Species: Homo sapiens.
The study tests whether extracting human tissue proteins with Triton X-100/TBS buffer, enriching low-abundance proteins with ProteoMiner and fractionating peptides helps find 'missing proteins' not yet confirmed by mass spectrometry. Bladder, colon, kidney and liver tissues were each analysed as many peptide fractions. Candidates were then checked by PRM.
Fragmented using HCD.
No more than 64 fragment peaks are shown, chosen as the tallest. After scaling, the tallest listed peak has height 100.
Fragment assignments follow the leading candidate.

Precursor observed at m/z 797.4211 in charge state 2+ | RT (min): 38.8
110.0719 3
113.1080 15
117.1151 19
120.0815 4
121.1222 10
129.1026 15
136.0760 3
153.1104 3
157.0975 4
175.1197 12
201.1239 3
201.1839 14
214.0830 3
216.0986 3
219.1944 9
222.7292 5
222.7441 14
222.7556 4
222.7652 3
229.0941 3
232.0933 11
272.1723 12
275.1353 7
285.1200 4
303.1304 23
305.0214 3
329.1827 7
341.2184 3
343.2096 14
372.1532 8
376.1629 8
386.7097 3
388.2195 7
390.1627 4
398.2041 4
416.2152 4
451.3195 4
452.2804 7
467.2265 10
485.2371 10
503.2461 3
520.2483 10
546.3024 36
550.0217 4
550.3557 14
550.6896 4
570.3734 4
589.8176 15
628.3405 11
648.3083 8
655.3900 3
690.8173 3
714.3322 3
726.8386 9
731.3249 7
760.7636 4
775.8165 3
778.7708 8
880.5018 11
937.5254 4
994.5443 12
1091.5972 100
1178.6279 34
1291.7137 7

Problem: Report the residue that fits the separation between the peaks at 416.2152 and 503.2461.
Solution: The interval measures 87.0309 and matches serine (S), residue mass 87.0320.

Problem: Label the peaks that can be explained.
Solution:
175.1197 y1
272.1723 y2
343.2096 y3
655.3900 y6
880.5018 y8
937.5254 y9
994.5443 y10
1091.5972 y11
546.3024 y11^2
1178.6279 y12
589.8176 y12^2
1291.7137 y13
232.0933 b3
303.1304 b4
416.2152 b5
503.2461 b6
214.0830 b3-H2O
285.1200 b4-H2O
398.2041 b5-H2O
485.2371 b6-H2O
275.1353 a4
388.2195 a5
201.1239 internal-LS
216.0986 internal-SGA
329.1827 internal-SGAL

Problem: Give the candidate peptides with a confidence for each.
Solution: {"SSGALSPGGPQAQIAPR": "confident, 99%"}

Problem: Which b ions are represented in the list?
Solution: b3, b4, b5 and b6.

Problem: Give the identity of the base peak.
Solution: The signal at m/z 1091.5972 is annotated y11: the last 11 residues (PGGPQAQIAPR), charge 1+.

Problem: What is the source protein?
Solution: EMILIN-1 (EMILIN1, Q9Y6C2), residues 35 to 51.